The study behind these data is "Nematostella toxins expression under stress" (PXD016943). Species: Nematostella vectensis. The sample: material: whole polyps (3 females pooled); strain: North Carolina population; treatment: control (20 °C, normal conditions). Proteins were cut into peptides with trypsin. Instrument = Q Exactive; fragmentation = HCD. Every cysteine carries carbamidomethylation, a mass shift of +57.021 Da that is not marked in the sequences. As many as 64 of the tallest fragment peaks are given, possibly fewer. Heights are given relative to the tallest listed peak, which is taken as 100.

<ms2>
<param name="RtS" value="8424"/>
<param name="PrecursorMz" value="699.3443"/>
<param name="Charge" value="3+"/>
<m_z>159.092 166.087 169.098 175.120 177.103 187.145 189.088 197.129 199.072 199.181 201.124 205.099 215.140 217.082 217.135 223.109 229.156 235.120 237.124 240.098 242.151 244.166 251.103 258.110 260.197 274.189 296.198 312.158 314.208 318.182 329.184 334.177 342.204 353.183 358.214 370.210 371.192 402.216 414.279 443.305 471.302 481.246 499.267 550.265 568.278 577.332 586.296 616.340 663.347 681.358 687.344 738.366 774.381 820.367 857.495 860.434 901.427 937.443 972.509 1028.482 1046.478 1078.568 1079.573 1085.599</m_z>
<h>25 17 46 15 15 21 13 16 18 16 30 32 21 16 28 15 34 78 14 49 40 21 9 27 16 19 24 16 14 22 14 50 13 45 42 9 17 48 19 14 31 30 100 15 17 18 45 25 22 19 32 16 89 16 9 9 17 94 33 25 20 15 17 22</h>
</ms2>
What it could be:
  EQLQSLMDTLYSTSPHFV (confidence 0.99)
Modified residues: none
Bond coverage: 9 of 17
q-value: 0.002
Protein match: Myosin motor domain-containing protein (NEMVEDRAFT_v1g4553, A7RUF9)
Residues: 122-139
Protein's organism: Nematostella vectensis
Precursor neutral mass: 2095.011 Da
Specificity: one end was not made by the enzyme
Annotation: [(402.216, "y3"), (499.267, "y4"), (586.296, "y5"), (687.344, "y6"), (774.381, "y7"), (937.443, "y8"), (258.110, "b2"), (371.192, "b3"), (1046.478, "b9"), (240.098, "b2-H2O"), (353.183, "b3-H2O"), (481.246, "b4-H2O"), (568.278, "b5-H2O"), (681.358, "b6-H2O"), (1028.482, "b9-H2O"), (329.184, "LQS internal"), (370.210, "QLQ internal")]